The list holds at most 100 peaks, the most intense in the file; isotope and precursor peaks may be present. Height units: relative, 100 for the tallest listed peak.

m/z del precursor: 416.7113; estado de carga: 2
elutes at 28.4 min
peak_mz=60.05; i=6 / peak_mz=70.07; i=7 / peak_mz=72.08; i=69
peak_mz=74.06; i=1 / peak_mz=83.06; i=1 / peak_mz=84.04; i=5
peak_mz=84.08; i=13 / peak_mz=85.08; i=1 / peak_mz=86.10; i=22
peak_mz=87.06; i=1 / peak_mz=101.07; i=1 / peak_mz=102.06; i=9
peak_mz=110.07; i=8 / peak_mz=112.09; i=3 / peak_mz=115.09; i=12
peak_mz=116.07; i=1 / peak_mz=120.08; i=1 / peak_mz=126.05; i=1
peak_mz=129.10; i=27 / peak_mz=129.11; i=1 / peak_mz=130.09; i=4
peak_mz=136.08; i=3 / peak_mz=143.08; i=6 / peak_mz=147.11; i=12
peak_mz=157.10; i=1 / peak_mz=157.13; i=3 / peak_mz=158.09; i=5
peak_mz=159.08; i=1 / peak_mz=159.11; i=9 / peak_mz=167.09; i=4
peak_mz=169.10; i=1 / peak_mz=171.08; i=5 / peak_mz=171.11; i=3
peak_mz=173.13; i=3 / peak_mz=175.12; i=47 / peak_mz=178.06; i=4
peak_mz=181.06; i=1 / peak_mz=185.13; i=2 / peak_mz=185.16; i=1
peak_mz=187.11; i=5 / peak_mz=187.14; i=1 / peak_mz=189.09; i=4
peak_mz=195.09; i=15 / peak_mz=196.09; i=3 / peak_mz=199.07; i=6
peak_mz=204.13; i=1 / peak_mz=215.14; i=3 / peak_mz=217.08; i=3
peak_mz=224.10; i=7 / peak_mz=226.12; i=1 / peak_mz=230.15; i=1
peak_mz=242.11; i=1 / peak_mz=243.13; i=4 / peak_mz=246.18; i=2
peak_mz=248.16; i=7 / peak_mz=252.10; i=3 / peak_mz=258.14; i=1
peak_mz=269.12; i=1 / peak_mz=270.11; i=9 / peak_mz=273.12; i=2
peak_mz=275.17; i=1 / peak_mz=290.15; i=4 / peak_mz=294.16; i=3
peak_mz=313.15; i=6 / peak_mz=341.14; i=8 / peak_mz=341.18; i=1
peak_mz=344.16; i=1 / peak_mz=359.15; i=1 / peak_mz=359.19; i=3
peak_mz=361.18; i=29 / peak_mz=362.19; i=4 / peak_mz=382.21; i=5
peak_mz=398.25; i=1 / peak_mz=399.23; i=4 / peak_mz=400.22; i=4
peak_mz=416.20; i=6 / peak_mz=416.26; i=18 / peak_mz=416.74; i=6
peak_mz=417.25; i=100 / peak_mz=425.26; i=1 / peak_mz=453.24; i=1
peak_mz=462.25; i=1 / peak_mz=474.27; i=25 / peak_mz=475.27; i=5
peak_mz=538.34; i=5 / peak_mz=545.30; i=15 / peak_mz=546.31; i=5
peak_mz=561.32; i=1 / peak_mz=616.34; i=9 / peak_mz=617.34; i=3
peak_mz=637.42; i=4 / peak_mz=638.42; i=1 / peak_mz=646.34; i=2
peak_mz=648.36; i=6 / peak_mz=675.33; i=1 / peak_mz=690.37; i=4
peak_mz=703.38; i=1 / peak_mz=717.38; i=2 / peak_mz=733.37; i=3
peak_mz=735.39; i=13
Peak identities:
y(1)	175.12
y(2)	290.15
y(3)	361.18
y(4)	474.27
y(5)	545.30
y(6)	616.34
y(7)	703.38
b(2)	217.08
b(4)	359.15
y(1)-NH3	158.09
y(2)-NH3	273.12
y(3)-NH3	344.16
b(2)-H2O	199.07
b(3)-H2O	270.11
b(4)-H2O	341.14
a(1)	102.06
a(2)	189.09
S immonium	60.05
E-H2O immonium	84.04
L/I immonium	86.10
R-NH3 immonium	112.09
R immonium	129.11
y(3) isotope	362.19
y(4) isotope	475.27
y(5) isotope	546.31
y(6) isotope	617.34
Putative peptide: ESAALADR
Certainty: near certain
PTMs: none
Formula: C33H57N11O14
Monoisotopic mass: 831.4086 Da
Precursor error: -0.7 ppm
Protein: Ecotropic viral integration site 5 like (Evi5l, H3BKQ3)
Protein positions: 401-408
Organism: Mus musculus
Neutral mass: 831.408 Da
Residues the ladder does not order: none

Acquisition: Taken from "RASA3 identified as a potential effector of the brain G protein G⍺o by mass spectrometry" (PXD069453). In terms of species, the sample is from Mus musculus. Sample conditions: material: whole brain lysate immunoprecipitate; treatment: anti-Gαo IP, GDP; dose: 100 µM nucleotide; extract: gel plug in-gel tryptic digest. Digestion enzyme: trypsin. The instrument used was Q Exactive Plus.